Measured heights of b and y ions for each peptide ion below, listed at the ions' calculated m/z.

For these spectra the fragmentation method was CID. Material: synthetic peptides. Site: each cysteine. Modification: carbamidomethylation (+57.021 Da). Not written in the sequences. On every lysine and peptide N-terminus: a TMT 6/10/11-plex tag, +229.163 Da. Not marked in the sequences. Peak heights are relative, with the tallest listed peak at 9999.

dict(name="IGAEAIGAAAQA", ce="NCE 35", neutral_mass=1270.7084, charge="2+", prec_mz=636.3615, msms=[(218.1135,2106,"y2"),(289.1506,1053,"y3"),(343.2543,1579,"b1"),(360.1878,1053,"y4"),(400.2757,2106,"b2"),(471.3128,7371,"b3"),(488.2463,3685,"y6"),(600.3555,3685,"b4"),(601.3304,5790,"y7"),(671.3926,3685,"b5"),(672.3675,3158,"y8"),(784.4766,9999,"b6"),(801.4101,1053,"y9"),(841.4981,1579,"b7"),(912.5352,9478,"b8"),(929.4687,1053,"y11"),(983.5723,5790,"b9"),(1054.6094,9478,"b10")])

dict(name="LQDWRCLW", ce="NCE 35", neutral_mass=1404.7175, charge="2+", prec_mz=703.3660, msms=[(343.2543,500,"b1"),(464.7637,500,"b5²⁺"),(471.3128,400,"b2"),(544.7791,500,"b6²⁺"),(586.3398,9999,"b3"),(601.3211,2199,"b7²⁺"),(634.3130,300,"y4"),(772.4191,300,"b4"),(820.3923,7900,"y5"),(928.5202,100,"b5"),(935.4193,200,"y6"),(1063.4778,300,"y7"),(1201.6349,100,"b7")])

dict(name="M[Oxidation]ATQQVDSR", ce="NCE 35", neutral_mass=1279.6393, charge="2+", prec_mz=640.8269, msms=[(262.1510,9999,"y2"),(377.1779,700,"y3"),(448.2427,200,"b2"),(476.2463,100,"y4"),(549.2904,400,"b3"),(604.3049,500,"y5"),(677.3490,300,"b4"),(732.3635,200,"y6"),(805.4075,300,"b5"),(833.4112,500,"y7"),(904.4760,1400,"b6"),(1019.5029,8598,"b7"),(1106.5349,400,"b8")])

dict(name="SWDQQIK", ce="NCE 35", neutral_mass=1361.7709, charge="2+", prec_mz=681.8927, msms=[(317.2022,700,"b1"),(376.2757,2500,"y1"),(489.3598,1400,"y2"),(503.2816,600,"b2"),(617.4184,1200,"y3"),(618.3085,9999,"b3"),(745.4769,6201,"y4"),(746.3671,2099,"b4"),(860.5039,1200,"y5"),(874.4257,1400,"b5"),(987.5097,1800,"b6"),(1046.5833,1000,"y6")])

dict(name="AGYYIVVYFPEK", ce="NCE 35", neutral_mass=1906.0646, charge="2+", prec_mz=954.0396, msms=[(301.2073,400,"b1"),(358.2288,600,"b2"),(376.2757,2500,"y1"),(505.3183,400,"y2"),(506.2893,100,"y6²⁺"),(521.2921,2700,"b3"),(602.3711,9999,"y3"),(684.3555,5297,"b4"),(749.4395,6098,"y4"),(797.4395,7099,"b5"),(896.5079,7900,"b6"),(912.5028,6899,"y5"),(995.5764,7201,"b7"),(1011.5712,5097,"y6"),(1110.6396,4199,"y7"),(1158.6396,5297,"b8"),(1223.7238,1999,"y8"),(1305.7081,3100,"b9"),(1386.7871,1000,"y9"),(1531.8035,300,"b11"),(1549.8503,300,"y10"),(1606.8718,400,"y11")])

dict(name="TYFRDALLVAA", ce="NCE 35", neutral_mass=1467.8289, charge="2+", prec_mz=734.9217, msms=[(331.2179,200,"b1"),(456.7425,1999,"b5²⁺"),(492.2610,500,"b6²⁺"),(494.2812,300,"b2"),(548.8030,1000,"b7²⁺"),(557.3657,100,"y6"),(569.8164,400,"y10²⁺"),(605.3451,6098,"b8²⁺"),(641.3496,2099,"b3"),(654.8793,9999,"b9²⁺"),(672.3926,600,"y7"),(690.3979,8197,"b10²⁺"),(797.4507,100,"b4"),(828.4938,200,"y8"),(912.4777,500,"b5"),(975.5622,200,"y9"),(983.5148,100,"b6"),(1096.5989,400,"b7"),(1138.6255,500,"y10"),(1209.6830,800,"b8"),(1308.7513,400,"b9")])